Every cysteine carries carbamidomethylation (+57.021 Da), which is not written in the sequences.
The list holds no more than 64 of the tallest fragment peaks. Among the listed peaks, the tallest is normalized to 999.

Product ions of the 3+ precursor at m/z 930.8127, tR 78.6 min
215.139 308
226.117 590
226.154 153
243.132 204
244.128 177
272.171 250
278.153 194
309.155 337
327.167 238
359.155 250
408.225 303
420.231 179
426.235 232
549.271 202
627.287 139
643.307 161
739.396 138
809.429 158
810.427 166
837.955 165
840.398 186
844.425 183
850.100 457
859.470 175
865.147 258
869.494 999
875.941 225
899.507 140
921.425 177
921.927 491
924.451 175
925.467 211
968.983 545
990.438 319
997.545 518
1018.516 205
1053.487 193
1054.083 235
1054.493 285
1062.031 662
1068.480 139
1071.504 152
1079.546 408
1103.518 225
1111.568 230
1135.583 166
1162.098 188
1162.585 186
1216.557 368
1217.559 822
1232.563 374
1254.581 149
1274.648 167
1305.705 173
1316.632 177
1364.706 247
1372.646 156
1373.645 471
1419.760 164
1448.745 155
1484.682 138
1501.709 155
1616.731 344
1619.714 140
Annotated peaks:
m/z 278.15: y2 +MK
m/z 869.49: y8
m/z 1135.58: y10 +HE
m/z 1364.71: y13 +GAT
m/z 739.40: y14++ +I
m/z 875.94: y17++ +SAD
m/z 968.98: y18++ +W
m/z 1018.52: y19++ +V
m/z 1062.03: y20++ +S
m/z 1111.57: y21++ +V
m/z 1162.10: y22++ +T
m/z 1274.65: y25++ +PGA
m/z 850.10: y25+++
m/z 243.13: b2 +LE
m/z 215.14: a2
m/z 226.12: internal PGA
m/z 327.17: internal PGAT
m/z 426.24: internal PGATV
Candidate sequences:
1. LEPGATVSVWSADIGATHEPPANIVMK, probability 0.90
Modified residues: none; Molecular formula: C124H196N32O39S; Monoisotopic mass: 2789.4058 Da; Matched intensity: 35%; Bond coverage: 12 of 26; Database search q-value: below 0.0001; Protein match: Lamin Dm0 (100122279, A0A7M7GAW3); Taxon: Nasonia vitripennis; Neutral mass: 2789.416 Da
Further peaks fit a co-eluting peptide: QLCNIEIESFGYTMR (2+), giving y8 990.44, y9 1103.52, y10 1232.56, y13 1619.71

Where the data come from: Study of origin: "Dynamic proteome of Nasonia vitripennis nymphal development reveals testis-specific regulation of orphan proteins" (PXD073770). The biological material was derived from Nasonia vitripennis. Protease: trypsin. Note that the instrument was Q Exactive HF.